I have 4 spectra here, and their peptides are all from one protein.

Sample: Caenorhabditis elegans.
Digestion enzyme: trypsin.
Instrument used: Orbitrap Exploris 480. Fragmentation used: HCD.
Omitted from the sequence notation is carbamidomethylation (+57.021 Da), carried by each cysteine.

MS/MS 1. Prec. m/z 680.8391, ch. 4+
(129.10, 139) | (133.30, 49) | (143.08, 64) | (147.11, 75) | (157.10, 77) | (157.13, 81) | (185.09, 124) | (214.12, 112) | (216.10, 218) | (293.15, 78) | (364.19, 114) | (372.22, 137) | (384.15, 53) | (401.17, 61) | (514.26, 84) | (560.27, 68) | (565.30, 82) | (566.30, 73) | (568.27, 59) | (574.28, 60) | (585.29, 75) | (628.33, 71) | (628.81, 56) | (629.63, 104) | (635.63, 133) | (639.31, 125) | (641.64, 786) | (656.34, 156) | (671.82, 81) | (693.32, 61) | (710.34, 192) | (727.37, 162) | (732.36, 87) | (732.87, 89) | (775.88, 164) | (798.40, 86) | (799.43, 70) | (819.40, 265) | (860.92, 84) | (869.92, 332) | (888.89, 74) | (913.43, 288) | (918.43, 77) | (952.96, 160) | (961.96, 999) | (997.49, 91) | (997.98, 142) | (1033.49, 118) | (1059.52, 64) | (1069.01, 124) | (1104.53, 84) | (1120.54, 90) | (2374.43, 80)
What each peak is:
147.11 → y1 +K
1120.54 → y9
732.36 → y13++
775.88 → y14++ +S
819.40 → y15++ +S
869.92 → y16++ +T
913.43 → y17++ +S
961.96 → y18++ +P
641.64 → y18+++
997.49 → y19++ +A
216.10 → b2 +TN
401.17 → b4 +AN
514.26 → b5 +L
585.29 → b6 +A
656.34 → b7 +A
727.37 → b8 +A
798.40 → b9 +A
129.10 → y1-H2O
860.92 → y16-H2O++
952.96 → y18-H2O++
1059.52 → y21-H2O++
384.15 → b4-NH3
568.27 → b6-NH3
639.31 → b7-NH3
710.34 → b8-NH3
628.33 → a7
143.08 → int. AA
157.10 → int. PS-CO
185.09 → int. PS
214.12 → int. AAA
997.98 → y19++ 13C
Best candidate: TNANLAAAAPSTSSGASKEDEETEKLK
Certainty: 0.98
Lower-ranked matches: nothing close

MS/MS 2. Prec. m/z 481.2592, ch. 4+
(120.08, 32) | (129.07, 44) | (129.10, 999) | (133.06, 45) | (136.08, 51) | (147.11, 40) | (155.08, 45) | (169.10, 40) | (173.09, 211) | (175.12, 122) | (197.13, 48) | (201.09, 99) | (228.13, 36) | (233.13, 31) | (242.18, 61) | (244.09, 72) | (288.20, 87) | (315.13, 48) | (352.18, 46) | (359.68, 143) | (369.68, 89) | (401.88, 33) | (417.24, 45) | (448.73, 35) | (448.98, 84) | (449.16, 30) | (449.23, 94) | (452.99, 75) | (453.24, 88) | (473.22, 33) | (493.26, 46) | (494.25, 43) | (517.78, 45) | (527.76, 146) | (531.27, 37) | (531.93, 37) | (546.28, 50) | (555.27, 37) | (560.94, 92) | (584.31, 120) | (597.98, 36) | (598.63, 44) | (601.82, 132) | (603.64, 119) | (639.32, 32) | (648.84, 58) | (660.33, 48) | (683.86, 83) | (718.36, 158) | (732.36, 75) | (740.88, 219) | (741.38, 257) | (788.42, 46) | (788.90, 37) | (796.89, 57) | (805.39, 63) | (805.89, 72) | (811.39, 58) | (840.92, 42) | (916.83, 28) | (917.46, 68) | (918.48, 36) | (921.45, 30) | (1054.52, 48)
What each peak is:
175.12 → y1 +R
288.20 → y2 +L
417.24 → y3 +E
546.28 → y4 +E
660.33 → y5 +N
788.42 → y6 +K
917.46 → y7 +E
1054.52 → y8 +H
527.76 → y8++
352.18 → y8+++
584.31 → y9++ +L
683.86 → y11++ +AQ
740.88 → y12++ +N
494.25 → y12+++
805.39 → y13++ +E
840.92 → y14++ +A
560.94 → y14+++
603.64 → y15+++ +K
452.99 → y15++++
242.18 → b2 +LK
732.36 → y12-NH3++
796.89 → y13-NH3++
315.13 → int. AEN
453.24 → y15++++ 13C
741.38 → y12++ 13C
805.89 → y13++ 13C
Best candidate: LKAENAQLHEKNEELR
Certainty: 0.99
Lower-ranked matches: nothing close

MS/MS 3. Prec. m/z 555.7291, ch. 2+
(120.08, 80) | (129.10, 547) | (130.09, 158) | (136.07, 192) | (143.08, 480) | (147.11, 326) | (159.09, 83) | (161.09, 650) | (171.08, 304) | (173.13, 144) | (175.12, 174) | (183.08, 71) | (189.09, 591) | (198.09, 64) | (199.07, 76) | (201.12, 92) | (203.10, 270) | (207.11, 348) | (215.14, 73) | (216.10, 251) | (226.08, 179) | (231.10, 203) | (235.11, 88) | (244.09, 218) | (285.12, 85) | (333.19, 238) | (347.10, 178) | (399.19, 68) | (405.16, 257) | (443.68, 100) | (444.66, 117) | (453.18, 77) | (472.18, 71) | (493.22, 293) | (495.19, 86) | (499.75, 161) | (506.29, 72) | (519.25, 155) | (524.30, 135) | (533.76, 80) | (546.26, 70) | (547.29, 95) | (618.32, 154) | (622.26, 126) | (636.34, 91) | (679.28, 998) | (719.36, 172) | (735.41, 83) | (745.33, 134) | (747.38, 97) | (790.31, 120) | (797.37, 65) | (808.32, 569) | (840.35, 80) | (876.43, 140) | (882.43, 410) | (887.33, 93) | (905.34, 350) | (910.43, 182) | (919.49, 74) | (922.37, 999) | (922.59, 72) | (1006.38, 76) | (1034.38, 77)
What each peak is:
147.11 → y1 +K
333.19 → y2 +W
493.22 → y3 +C
622.26 → y4 +E
679.28 → y5 +G
808.32 → y6 +E
922.37 → y7 +N
189.09 → b2 +ST
129.10 → y1-H2O
130.09 → y1-NH3
790.31 → y6-H2O
905.34 → y7-NH3
453.18 → y7-NH3++
1006.38 → y8-NH3
171.08 → b2-H2O
285.12 → b3-H2O
161.09 → a2
198.09 → int. TN-H2O
216.10 → int. TN
226.08 → int. NE-H2O
244.09 → int. NE
347.10 → int. GEC
159.09 → immonium W
Best candidate: STNEGECWK
Certainty: 0.99
Lower-ranked matches: nothing close

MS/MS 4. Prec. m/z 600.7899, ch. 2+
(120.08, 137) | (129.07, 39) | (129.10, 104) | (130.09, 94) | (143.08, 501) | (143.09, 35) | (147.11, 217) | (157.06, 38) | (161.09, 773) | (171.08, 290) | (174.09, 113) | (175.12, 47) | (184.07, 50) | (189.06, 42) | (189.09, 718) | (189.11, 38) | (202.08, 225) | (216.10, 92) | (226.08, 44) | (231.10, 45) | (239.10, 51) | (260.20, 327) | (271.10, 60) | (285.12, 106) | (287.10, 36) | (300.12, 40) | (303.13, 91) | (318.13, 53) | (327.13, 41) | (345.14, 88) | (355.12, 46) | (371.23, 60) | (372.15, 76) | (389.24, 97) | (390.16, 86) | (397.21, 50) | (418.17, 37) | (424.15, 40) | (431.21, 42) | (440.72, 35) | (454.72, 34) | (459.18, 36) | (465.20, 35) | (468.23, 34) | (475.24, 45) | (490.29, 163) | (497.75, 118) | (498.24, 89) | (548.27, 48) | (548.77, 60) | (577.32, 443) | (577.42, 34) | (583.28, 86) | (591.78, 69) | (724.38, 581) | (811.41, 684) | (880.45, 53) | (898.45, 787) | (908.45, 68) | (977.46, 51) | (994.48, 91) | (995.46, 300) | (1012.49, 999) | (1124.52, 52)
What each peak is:
147.11 → y1 +K
260.20 → y2 +L
389.24 → y3 +E
490.29 → y4 +T
577.32 → y5 +S
724.38 → y6 +F
811.41 → y7 +S
898.45 → y8 +S
1012.49 → y9 +N
189.09 → b2 +ST
303.13 → b3 +N
390.16 → b4 +S
129.10 → y1-H2O
130.09 → y1-NH3
371.23 → y3-H2O
397.21 → y7-H2O++
440.72 → y8-H2O++
994.48 → y9-H2O
995.46 → y9-NH3
497.75 → y9-H2O++
498.24 → y9-NH3++
171.08 → b2-H2O
285.12 → b3-H2O
372.15 → b4-H2O
459.18 → b5-H2O
161.09 → a2
591.78 → p-H2O++
174.09 → int. NS-CO
184.07 → int. NS-H2O
202.08 → int. NS
216.10 → int. TN
231.10 → int. TE
431.21 → int. STEL
120.08 → immonium F
Best candidate: STNSSFSTELK
Certainty: 0.99
Lower-ranked matches: nothing close

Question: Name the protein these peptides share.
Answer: Ribosome-binding protein 1 (tcc-1, Q9GRZ9).

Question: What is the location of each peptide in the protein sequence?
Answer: STNSSFSTELK (286-296), TNANLAAAAPSTSSGASKEDEETEKLK (496-522), LKAENAQLHEKNEELR (521-536), STNEGECWK (633-641).

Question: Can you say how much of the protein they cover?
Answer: The protein has 676 residues and they cover 61 of them (9%).